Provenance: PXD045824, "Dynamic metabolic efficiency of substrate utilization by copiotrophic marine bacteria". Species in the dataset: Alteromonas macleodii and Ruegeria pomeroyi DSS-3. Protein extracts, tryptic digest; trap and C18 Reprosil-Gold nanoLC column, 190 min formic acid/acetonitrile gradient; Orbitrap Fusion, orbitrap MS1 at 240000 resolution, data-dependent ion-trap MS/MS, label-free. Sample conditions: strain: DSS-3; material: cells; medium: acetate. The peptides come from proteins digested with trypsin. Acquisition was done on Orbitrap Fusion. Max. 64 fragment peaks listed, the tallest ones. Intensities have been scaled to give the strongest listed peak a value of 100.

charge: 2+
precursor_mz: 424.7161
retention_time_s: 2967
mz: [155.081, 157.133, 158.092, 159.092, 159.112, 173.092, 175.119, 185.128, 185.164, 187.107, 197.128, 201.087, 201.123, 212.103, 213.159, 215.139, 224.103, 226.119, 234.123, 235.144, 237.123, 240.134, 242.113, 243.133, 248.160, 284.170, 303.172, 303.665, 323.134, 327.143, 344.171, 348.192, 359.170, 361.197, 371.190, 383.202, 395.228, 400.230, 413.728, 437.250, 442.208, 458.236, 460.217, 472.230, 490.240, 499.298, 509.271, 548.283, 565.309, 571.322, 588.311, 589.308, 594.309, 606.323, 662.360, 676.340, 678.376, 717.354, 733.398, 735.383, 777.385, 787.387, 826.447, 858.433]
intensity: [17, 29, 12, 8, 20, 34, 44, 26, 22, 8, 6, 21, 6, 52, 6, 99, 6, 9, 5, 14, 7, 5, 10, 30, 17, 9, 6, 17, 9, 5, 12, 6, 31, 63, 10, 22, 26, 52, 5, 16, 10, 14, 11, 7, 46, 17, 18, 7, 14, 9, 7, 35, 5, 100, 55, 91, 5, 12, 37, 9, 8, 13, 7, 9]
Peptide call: ATSVEWR
Chance of being right: 0.99
Modifications: none; Chemical formula: C37H57N11O12; Cleavages seen: 6 of 6; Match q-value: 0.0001; Measured neutral mass: 847.418 Da; Residues whose order the peaks leave open: none
Fragment annotation: 155.081 is b2-H2O; 158.092 is y1-NH3; 159.092 is immonium W; 173.092 is b2; 175.119 is y1; 242.113 is b3-H2O; 344.171 is y2-NH3; 361.197 is y2; 472.230 is y3-H2O; 490.240 is y3; 589.308 is y4; 676.340 is y5; 777.385 is y6